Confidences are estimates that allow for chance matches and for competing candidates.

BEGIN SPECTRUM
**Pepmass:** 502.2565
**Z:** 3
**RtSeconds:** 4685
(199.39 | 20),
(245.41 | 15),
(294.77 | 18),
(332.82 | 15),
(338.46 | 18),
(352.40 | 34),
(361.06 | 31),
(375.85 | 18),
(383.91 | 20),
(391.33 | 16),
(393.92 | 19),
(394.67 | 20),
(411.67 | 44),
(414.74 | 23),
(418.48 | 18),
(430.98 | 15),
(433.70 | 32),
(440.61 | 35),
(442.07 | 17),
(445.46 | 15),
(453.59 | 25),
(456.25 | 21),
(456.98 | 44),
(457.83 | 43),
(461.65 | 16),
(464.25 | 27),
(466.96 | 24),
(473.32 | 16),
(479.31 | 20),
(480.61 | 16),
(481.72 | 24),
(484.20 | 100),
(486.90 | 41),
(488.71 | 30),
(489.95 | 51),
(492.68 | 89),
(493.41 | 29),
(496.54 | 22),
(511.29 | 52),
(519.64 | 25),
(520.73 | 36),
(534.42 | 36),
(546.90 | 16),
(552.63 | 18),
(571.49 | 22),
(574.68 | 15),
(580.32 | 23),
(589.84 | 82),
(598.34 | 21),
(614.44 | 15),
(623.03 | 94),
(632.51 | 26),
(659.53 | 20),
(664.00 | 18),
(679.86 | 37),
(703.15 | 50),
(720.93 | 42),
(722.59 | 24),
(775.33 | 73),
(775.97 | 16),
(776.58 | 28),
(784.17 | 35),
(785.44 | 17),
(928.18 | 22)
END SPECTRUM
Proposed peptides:
  LQGIVSWGSGC(pam)AQK [99%]
Calculated mass: 1503.7504 Da | Intensity explained: 20% | Bonds covered: 8 of 13 | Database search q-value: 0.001 | Protein: Serine protease 1 (PRSS1, P00760) | Residues: 210-223 | Organism: Bos taurus
Fragment annotation: 484.20 is b10-H2O++, 511.29 is b5, 679.86 is b13++, 784.17 is b7, 361.06 is y7++, 493.41 is b10++, 632.51 is y12++, 580.32 is b11++ or b6-H2O, 928.18 is b9, 598.34 is b6, 664.00 is y6

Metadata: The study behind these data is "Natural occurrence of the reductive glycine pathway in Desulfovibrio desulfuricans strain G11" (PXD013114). Biological source: Desulfovibrio falkowii. Conditions of this sample: strain: G11 (DSM 7057); material: cells; medium: heterotrophic (acetate/H2/CO2/sulphate); time: late exponential phase. Proteolysis was carried out with trypsin. MS2 spectra: CID, acquired on LTQ Orbitrap. Fragment tolerance: 0.5 m/z.